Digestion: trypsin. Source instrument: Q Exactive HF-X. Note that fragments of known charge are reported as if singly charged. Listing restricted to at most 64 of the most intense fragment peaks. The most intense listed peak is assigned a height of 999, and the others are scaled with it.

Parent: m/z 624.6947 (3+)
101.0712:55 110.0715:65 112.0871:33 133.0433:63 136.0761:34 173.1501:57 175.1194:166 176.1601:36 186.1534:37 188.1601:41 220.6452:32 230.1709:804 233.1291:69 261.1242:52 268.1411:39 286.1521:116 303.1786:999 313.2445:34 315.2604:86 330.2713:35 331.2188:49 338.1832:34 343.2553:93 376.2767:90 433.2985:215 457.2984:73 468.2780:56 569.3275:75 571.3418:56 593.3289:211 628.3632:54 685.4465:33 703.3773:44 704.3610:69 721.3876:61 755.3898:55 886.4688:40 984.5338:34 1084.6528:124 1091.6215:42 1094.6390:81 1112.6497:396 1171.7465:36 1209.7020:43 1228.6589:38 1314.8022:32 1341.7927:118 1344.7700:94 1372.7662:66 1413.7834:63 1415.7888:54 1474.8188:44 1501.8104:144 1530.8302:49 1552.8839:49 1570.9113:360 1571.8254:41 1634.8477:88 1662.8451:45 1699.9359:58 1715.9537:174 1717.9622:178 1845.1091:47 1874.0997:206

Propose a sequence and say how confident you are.
[TMT6plex]-INNGQEVK[TMT6plex]IDQR - 99%

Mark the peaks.
mz,ion
175.1194,y1+
303.1786,y2+
1415.7888,y10+
343.2553,b1+
457.2984,b2+
571.3418,b3+
628.3632,b4+
984.5338,b7+
1341.7927,b8+
286.1521,y2-NH3+
1552.8839,b10-NH3+
315.2604,a1+
685.4465,int VK[TMT6plex]ID
101.0712,immonium Q
112.0871,immonium R-NH3
230.1709,whole tag

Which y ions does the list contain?
y1, y2 and y10.

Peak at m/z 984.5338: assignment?
The m/z 984.5338 peak is b7+, meaning the first 7 residues (INNGQEV), charge 1+.

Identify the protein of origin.
tRNA (guanine(6)-N(2))-methyltransferase THUMP3 (THUMPD3, Q9BV44), residues 158 to 169.